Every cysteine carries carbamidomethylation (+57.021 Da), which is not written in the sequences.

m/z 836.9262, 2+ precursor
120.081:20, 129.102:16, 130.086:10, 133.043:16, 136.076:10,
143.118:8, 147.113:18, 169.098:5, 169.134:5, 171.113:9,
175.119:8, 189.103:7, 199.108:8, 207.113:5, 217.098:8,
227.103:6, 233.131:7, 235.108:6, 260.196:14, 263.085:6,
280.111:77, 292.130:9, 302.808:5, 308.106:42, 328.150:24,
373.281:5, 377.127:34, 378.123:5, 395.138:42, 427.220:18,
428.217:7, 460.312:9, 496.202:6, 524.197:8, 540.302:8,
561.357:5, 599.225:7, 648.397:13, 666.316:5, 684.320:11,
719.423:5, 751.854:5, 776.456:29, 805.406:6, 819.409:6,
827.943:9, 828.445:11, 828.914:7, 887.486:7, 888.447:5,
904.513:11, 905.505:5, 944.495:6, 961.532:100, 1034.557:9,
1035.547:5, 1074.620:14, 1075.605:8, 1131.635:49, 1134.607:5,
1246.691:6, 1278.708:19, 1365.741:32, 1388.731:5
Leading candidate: CFSFGIGQGASTSLIK (0.90)
Chemical formula: C74H117N19O23S
Theoretical neutral mass: 1671.8290 Da
Share of listed intensity explained: 73%
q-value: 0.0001
Source protein: von Willebrand factor A domain-containing protein 5A (Vwa5a, Q99KC8)
Species: Mus musculus
Residues the ladder does not order: C1-F2
Ions assigned:
147.113 → y(1)
260.196 → y(2)
373.281 → y(3)
460.312 → y(4)
561.357 → y(5)
648.397 → y(6)
719.423 → y(7)
776.456 → y(8)
904.513 → y(9)
961.532 → y(10)
1074.620 → y(11)
1131.635 → y(12)
1278.708 → y(13)
1365.741 → y(14)
308.106 → b(2)
395.138 → b(3)
599.225 → b(5)
129.102 → y(1)-18
130.086 → y(1)-17
887.486 → y(9)-17
944.495 → y(10)-17
377.127 → b(3)-18
524.197 → b(4)-18
133.043 → a(1)
280.111 → a(2)
143.118 → int GI-28
171.113 → int GI
207.113 → int FS-28
217.098 → int FS-18
235.108 → int FS
292.130 → int SFG
120.081 → immonium F

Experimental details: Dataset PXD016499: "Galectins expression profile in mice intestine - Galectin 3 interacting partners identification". Derived from Mus musculus. The study asks whether glycolipid- and galectin-driven (GL-Lect) endocytosis operates in mouse intestinal enterocytes. Galectins in jejunum enterocyte lysates were enriched with lactose beads and identified by MS. His-tagged galectin-3 bound to jejunum (versus PBS alone) was pulled down with Ni-NTA to identify its binding partners. Sample details: strain: C57BL/6; material: jejunum enterocytes. Protease used: trypsin. Fragmentation mode: HCD.